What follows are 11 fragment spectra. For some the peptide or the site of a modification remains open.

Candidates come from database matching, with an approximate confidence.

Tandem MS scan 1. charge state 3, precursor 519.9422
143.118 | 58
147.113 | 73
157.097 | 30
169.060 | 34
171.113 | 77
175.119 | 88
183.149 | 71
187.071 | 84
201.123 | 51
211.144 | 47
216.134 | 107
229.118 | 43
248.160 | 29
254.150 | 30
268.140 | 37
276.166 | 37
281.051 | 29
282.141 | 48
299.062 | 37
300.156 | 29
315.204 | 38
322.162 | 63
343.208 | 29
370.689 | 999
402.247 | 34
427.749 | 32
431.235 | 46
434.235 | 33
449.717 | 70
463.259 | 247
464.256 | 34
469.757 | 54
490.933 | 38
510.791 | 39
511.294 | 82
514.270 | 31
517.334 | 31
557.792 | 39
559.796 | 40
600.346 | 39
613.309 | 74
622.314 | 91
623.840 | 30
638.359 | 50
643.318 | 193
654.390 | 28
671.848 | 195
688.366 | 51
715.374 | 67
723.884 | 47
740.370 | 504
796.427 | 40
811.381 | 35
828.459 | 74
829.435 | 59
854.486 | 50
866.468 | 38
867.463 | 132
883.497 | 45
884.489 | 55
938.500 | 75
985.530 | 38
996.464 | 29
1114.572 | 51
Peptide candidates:
* SKVEETTEH(+57.02)LVTK, 45%
* another sequence or form, 55%
Assigned peaks:
y11^2: 671.848
y7-NH3: 867.463
b2: 216.134
y10^2: 622.314
y10-H2O^2: 613.309
y1: 147.113
y7: 884.489
y9: 1114.572
y9^2: 557.792
y12^3: 490.933
y7-H2O: 866.468
y8: 985.530
b3: 315.204
y7-NH3^2: 434.235
prec-NH3^3: 514.270
y2: 248.160
y5: 654.390

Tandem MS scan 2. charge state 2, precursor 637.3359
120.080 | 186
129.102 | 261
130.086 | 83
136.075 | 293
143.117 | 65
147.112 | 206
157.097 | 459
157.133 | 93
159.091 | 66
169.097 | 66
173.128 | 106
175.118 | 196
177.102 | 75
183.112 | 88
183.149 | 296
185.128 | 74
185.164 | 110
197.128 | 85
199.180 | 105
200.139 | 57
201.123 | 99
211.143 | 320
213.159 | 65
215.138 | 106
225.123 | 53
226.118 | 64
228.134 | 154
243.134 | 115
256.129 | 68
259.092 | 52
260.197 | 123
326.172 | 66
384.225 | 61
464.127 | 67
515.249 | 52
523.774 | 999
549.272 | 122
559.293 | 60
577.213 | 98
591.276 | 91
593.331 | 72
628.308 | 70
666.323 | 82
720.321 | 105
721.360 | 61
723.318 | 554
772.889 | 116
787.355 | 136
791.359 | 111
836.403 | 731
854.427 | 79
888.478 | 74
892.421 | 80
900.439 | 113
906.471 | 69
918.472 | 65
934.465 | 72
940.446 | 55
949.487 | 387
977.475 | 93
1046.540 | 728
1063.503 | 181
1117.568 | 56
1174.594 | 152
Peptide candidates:
* VGAPLIC(+71.04)C(+57.02)EIK, 90%
Error: +0.2 ppm
Share of listed intensity explained: 64%
Assigned peaks:
y8^2: 523.774
y6: 836.403
y8: 1046.540
y5: 723.318
b2: 157.097
y7: 949.487
int. PL: 211.143
int. PL-CO: 183.149
a2: 129.102
y1: 147.112
b3: 228.134
y10: 1174.594
int. PLIC(+71.04)C(+57.02)E: 787.355
y2: 260.197
y4: 549.272
int. EI: 243.134
int. EI-CO: 215.138
int. IC(+71.04)C(+57.02)E: 577.213
y1-NH3: 130.086
int. C(+71.04)C(+57.02)E: 464.127
int. AP: 169.097
int. GAP: 226.118
y9^2: 559.293
a3: 200.139
y9: 1117.568
int. EI-H2O: 225.123

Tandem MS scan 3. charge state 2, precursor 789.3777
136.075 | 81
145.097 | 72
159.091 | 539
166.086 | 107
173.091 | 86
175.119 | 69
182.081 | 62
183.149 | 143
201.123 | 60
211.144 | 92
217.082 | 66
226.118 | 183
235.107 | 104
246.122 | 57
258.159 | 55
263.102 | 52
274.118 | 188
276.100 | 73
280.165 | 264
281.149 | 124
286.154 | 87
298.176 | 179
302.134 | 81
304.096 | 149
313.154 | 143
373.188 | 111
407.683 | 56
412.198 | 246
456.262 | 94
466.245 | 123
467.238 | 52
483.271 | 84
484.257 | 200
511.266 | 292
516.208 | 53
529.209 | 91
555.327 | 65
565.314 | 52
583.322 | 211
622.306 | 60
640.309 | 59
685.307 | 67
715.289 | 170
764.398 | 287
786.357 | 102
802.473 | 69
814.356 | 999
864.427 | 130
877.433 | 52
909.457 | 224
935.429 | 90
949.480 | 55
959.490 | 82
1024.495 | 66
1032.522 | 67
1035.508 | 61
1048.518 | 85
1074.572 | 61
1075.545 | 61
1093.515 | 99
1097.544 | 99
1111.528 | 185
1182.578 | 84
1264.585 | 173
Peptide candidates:
* (+43.01)-MEPQWVPISWVY, 80%
* another sequence or form, 20%
Assigned peaks:
b6: 814.356
Imm-W: 159.091
int. PQWV: 511.266
y6: 764.398
int. PIS-H2O: 280.165
int. PQW: 412.198
int. PISWV: 583.322
int. PISW: 484.257
b9: 1111.528
int. PIS: 298.176
b5: 715.289
b2: 304.096
y2: 281.149
int. SWV: 373.188
a6: 786.357
b9-H2O: 1093.515
b4: 529.209
Imm-Y: 136.075
a2: 276.100
b8: 1024.495
y1: 182.081

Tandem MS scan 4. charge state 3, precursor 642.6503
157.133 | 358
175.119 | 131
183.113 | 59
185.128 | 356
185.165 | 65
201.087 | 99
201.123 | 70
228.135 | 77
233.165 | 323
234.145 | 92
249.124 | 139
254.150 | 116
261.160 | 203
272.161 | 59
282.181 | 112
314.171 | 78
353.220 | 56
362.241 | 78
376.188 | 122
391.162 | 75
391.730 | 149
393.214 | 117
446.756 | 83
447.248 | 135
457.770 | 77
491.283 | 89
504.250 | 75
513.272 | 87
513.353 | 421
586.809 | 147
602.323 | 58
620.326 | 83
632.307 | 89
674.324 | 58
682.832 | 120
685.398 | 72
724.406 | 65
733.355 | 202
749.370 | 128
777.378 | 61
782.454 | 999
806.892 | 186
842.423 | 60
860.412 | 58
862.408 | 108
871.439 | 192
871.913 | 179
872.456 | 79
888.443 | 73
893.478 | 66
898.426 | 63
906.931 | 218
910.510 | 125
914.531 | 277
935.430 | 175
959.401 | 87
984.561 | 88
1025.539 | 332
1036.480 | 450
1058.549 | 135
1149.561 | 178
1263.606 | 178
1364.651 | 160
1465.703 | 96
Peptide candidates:
* IAEFTTNLTE(+57.02)EEEKSK, 85%
* another sequence or form, 15%
Error: +1.3 ppm
Share of listed intensity explained: 38%
Assigned peaks:
y8: 1036.480
a2: 157.133
b2: 185.128
y15^2: 906.931
y12^2: 733.355
y13^2: 806.892
y9: 1149.561
y10: 1263.606
y7: 935.430
y11: 1364.651
y6: 749.370
y11^2: 682.832
y14-H2O^2: 862.408
y12: 1465.703
y2: 234.145
y10^2: 632.307
y4: 491.283
y5: 620.326
b8-H2O: 872.456
y3: 362.241
b3: 314.171
b7: 777.378
y11-NH3^2: 674.324

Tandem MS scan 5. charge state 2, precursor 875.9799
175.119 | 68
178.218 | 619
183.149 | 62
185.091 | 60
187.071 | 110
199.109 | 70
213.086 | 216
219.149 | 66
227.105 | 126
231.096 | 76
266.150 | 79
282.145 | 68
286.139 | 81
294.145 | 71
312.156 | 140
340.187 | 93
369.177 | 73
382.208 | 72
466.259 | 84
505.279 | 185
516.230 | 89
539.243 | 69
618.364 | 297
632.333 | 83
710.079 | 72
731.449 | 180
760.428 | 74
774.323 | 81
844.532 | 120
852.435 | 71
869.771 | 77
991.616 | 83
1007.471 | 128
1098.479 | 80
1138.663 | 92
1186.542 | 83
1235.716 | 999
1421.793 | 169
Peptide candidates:
* ETVGEPFFLLLC(+71.04)AIK, 70%
* another sequence or form, 30%
Assigned peaks:
y10: 1235.716
y5: 618.364
b2-H2O: 213.086
y4: 505.279
y6: 731.449
y12: 1421.793
b3-H2O: 312.156
int. EP: 227.105
y7: 844.532
int. GE: 187.071
y9: 1138.663
b5: 516.230
y8: 991.616
int. VGE: 286.139
b2: 231.096
b4-H2O: 369.177
int. EP-CO: 199.109

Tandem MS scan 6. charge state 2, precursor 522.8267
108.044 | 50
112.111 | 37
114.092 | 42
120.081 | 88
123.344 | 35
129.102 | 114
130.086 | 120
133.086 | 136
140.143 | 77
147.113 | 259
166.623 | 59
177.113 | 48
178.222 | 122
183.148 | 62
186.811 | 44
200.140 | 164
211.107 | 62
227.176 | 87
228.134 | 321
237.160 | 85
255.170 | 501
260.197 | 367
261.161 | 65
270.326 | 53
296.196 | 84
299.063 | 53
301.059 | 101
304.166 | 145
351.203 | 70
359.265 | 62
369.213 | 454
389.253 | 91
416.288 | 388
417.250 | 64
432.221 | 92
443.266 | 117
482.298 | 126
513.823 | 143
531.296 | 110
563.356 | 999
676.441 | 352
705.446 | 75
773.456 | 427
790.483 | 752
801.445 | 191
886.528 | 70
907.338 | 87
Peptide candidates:
* (+27.99)-ILNIFGVIK, 85%
* another sequence or form, 15%
Error: +0.9 ppm
Share of listed intensity explained: 78%
Assigned peaks:
y5: 563.356
y7: 790.483
b2: 255.170
b3: 369.213
y7-NH3: 773.456
y4: 416.288
y2: 260.197
y6: 676.441
int. LN: 228.134
y1: 147.113
int. LN-CO: 200.140
int. FGV: 304.166
prec-H2O^2: 513.823
b4: 482.298
y1-NH3: 130.086
y1-H2O: 129.102
int. NIFG: 432.221
Imm-F: 120.081
a2: 227.176
b2-H2O: 237.160
b3-H2O: 351.203
int. IF: 261.161
int. IFGV: 417.250
y3: 359.265
a1: 114.092

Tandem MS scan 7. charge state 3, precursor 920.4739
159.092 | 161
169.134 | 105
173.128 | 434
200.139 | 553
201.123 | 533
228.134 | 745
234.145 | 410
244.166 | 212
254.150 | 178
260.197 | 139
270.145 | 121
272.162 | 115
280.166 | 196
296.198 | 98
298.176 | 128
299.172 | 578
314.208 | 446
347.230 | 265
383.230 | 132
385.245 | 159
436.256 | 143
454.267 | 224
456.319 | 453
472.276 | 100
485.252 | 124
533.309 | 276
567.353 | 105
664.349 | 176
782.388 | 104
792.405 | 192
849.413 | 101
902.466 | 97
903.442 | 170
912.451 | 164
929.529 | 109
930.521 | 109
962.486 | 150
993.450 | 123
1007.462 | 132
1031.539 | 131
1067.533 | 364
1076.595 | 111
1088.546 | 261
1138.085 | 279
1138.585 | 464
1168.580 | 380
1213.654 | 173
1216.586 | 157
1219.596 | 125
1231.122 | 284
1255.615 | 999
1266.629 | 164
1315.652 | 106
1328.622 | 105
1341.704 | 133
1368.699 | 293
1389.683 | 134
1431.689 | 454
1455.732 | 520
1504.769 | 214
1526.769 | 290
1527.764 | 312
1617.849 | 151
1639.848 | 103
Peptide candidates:
* NLAWVDSDQLLYQHFWC(+71.04)LPVIK, 70%
* another sequence or form, 30%
Assigned peaks:
b11: 1255.615
b2: 228.134
b3: 299.172
a2: 200.139
y18^2 isotope: 1138.585
y4: 456.319
y19^2: 1231.122
y18^2: 1138.085
y17^2: 1088.546
y11: 1504.769
y9: 1213.654
y20^2: 1266.629
Imm-W: 159.092
y12: 1617.849
y2: 260.197
y10: 1341.704
b4: 485.252
y8: 1076.595
y7: 929.529

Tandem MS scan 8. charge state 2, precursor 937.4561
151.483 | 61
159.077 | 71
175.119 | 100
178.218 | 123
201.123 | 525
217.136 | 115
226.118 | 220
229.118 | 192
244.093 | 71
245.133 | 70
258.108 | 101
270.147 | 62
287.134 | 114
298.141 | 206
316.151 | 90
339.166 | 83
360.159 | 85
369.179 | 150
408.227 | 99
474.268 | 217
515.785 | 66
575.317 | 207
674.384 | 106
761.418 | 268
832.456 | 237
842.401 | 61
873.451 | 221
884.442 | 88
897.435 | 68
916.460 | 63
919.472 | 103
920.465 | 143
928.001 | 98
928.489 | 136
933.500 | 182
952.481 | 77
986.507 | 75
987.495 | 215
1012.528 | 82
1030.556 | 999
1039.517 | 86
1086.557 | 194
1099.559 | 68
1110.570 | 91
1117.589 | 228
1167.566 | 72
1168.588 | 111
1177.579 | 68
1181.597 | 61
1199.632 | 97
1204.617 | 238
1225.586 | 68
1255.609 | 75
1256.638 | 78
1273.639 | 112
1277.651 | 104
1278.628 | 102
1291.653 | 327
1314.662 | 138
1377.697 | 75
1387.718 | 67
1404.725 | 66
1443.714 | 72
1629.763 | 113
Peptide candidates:
* MLDAEDIVNTARPDE(+57.02)K, 30%
* MLDAEDIVNTARPD(+57.02)EK, 10%
* another sequence or form, 60%
Too few site-determining ions to place the modification firmly.
Assigned peaks (top candidate):
y7: 873.451
y8: 987.495
y9: 1086.557
y11: 1314.662
a2: 217.136
y14: 1629.763
y10: 1199.632
y2-NH3: 316.151
b3: 360.159
y12: 1443.714
b2: 245.133

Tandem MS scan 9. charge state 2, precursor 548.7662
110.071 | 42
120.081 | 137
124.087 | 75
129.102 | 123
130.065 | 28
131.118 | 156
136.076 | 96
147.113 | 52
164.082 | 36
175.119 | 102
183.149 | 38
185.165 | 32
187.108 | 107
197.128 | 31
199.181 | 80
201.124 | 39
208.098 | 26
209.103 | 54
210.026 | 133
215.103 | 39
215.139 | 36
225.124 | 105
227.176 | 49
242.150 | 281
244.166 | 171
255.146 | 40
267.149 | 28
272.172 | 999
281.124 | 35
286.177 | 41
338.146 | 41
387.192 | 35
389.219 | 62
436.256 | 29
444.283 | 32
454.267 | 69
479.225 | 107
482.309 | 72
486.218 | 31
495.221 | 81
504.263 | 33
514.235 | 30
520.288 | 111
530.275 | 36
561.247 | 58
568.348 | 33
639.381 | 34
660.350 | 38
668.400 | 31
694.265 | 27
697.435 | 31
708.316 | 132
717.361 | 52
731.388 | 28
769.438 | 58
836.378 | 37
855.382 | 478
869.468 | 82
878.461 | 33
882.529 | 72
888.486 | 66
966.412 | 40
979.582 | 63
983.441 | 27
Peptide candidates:
* LQFFC(+71.04)DPR, 75%
* another sequence or form, 25%
Assigned peaks:
y2: 272.172
y6: 855.382
b2: 242.150
Imm-F: 120.081
y5: 708.316
b2-NH3: 225.124
y1: 175.119
b3: 389.219
y4: 561.247
y7-NH3: 966.412
y2-NH3: 255.146
y4^2: 281.124
y7: 983.441

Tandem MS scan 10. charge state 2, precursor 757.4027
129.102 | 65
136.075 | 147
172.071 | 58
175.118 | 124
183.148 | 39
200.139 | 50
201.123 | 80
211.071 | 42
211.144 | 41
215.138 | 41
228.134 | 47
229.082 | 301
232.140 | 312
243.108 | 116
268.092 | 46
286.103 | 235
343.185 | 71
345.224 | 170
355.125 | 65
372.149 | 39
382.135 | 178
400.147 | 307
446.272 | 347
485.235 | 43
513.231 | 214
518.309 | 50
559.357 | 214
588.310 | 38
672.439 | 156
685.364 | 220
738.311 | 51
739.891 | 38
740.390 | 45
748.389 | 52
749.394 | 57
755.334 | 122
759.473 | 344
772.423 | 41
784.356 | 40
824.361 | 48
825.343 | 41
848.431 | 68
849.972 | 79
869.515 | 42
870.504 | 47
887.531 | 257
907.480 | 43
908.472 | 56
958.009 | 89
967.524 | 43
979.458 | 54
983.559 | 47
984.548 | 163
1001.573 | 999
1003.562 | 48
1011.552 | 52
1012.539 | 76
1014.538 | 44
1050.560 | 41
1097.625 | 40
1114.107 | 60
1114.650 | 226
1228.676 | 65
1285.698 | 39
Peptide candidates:
* (+27.99)-EAGNINQSLLTLGR, 85%
* another sequence or form, 15%
Error: +0.8 ppm
Share of listed intensity explained: 75%
Assigned peaks:
y9: 1001.573
y4: 446.272
y7: 759.473
y2: 232.140
b4: 400.147
b2: 229.082
y8: 887.531
b3: 286.103
y10: 1114.650
b5: 513.231
y5: 559.357
b4-H2O: 382.135
y3: 345.224
y9-NH3: 984.548
y6: 672.439
y1: 175.118
b7: 755.334
int. NQ: 243.108
int. SL: 201.123
int. GN: 172.071
b7-NH3: 738.311
int. NI-CO: 200.139
b8-H2O: 824.361
int. NI: 228.134
y8-NH3: 870.504
y9-H2O: 983.559
b3-H2O: 268.092
a5: 485.235
y8-H2O: 869.515
b2-H2O: 211.071
int. LT: 215.138
b8-NH3: 825.343
y10-NH3: 1097.625
a4: 372.149

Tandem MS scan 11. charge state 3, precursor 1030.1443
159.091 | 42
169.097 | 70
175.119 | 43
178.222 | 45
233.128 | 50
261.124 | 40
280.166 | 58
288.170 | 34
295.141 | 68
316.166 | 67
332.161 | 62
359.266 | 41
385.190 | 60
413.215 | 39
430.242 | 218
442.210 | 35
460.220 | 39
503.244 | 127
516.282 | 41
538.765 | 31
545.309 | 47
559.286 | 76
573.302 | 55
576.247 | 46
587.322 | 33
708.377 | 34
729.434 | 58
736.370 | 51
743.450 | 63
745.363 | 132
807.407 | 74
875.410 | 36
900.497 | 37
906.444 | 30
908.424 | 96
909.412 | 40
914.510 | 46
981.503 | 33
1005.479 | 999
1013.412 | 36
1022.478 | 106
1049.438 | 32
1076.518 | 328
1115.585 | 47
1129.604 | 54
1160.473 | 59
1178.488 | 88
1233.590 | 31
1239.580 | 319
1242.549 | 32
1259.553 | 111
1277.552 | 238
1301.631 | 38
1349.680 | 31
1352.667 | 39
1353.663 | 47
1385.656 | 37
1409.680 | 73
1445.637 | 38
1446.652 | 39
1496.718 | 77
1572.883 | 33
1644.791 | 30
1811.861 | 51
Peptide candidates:
* E(+14.02)VGTSYGC(+57.02)YFVPAFSGLYAPYWEPSAR, 80%
* another sequence or form, 20%
Assigned peaks:
y8: 1005.479
y9: 1076.518
y10: 1239.580
b11: 1277.552
y4: 430.242
y6: 745.363
y8^2: 503.244
b11-H2O: 1259.553
y7: 908.424
b10: 1178.488
y13: 1496.718
y5: 559.286
y12: 1409.680
int. PA: 169.097
y3-NH3: 316.166
int. YAP: 332.161
b10-H2O: 1160.473
int. PAFSGL: 573.302
y16: 1811.861
int. PY-CO: 233.128
y11 isotope: 1353.663
int. PYWE: 576.247
y1: 175.119
Imm-W: 159.091
int. PY: 261.124
b13 isotope: 1446.652
y11: 1352.667
int. PAFSG: 460.220
y4-NH3: 413.215
b13: 1445.637
b9-H2O: 1013.412
y9^2: 538.765
y16^2: 906.444

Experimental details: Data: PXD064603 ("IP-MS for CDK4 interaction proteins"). Derived from Homo sapiens. Flag immunoprecipitation-mass spectrometry was used to find proteins that interact with CDK4, seeking deubiquitinases that control CDK4 stability. HEK-293T cells were transfected with Flag-tagged CDK4 or an empty Flag vector and the anti-Flag pull-downs were compared. Sample conditions: strain: HEK-293T; material: cells; genotype: Flag empty vector; treatment: anti-Flag immunoprecipitation; time: 48 h after transfection; extract: Flag M2-agarose pull-down, SDS-PAGE. Proteolysis: trypsin. These are HCD spectra acquired on Orbitrap Fusion Lumos.